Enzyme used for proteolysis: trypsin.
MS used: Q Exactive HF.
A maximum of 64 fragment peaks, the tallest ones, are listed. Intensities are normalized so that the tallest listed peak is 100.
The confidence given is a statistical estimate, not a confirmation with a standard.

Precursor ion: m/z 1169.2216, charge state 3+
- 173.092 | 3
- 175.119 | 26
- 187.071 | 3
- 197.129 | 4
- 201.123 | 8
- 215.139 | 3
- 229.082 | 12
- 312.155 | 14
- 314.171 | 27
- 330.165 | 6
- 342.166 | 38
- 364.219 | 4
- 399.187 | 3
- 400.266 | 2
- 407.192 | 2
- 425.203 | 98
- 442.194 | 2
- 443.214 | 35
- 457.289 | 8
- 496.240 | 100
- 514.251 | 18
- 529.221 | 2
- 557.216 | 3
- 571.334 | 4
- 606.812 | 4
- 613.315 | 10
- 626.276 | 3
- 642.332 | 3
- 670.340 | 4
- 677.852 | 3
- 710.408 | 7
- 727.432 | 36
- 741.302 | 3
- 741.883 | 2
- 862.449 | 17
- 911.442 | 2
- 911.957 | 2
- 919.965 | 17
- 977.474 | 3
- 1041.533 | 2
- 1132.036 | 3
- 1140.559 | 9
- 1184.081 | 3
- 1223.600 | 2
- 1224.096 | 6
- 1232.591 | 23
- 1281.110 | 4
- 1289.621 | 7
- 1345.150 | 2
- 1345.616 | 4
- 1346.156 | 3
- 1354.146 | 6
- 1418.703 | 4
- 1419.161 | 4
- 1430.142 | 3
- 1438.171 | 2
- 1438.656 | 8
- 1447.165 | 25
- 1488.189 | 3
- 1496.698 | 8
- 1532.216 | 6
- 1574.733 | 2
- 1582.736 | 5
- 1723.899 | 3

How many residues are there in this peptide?
The peptide is 34 residues long.

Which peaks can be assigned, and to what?
496.240,b5-18
425.203,b4-18
342.166,b3
727.432,y6
443.214,b4
314.171,a3
175.119,y1
1447.165,y28(2+)
1232.591,y24(2+)
514.251,b5
862.449,y17(2+)
919.965,y18(2+)
312.155,internal-DIT-18
229.082,b2
613.315,b6
1140.559,y22(2+)
1438.656,y28-17(2+)
1496.698,y29(2+)
457.289,y4
1289.621,y25(2+)
710.408,y6-17
1532.216,y30(2+)
1224.096,y24-17(2+)
1354.146,y26(2+)
330.165,internal-DIT
1582.736,y31(2+)
670.340,b7
364.219,y6(2+)
1345.616,y26-17(2+)
1281.110,y25-17(2+)
606.812,y12(2+)
197.129,internal-IT-18
557.216,internal-PTQDD
215.139,internal-IT
1184.081,y23(2+)
677.852,y14(2+)
642.332,y13(2+)
1723.899,y17
187.071,internal-GE
1488.189,y29-17(2+)
626.276,internal-PSPTQD
1132.036,y22-17(2+)
977.474,y19(2+)
173.092,internal-TA
442.194,internal-PTQD
911.442,y18-17(2+)
741.883,y15(2+)
1438.171,y28-18(2+)
1223.600,y24-18(2+)
400.266,y3
1345.150,y26-18(2+)

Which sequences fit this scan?
1. [+42.0106]-ADITAVGEENPSPTQDDLQQAAGNGAADNRGPKR 99%

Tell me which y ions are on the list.
y1, y3, y4, y6, y12, y13, y14, y15, y17, y18, y19, y22, y23, y24, y25, y26, y28, y29, y30 and y31.

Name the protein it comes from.
Transcription factor of morphogenesis MCM1 (ALT_1158, A0AAN4PC65, Aspergillus lentulus), residues 2 to 35; it is shared, with other genes numbering 1.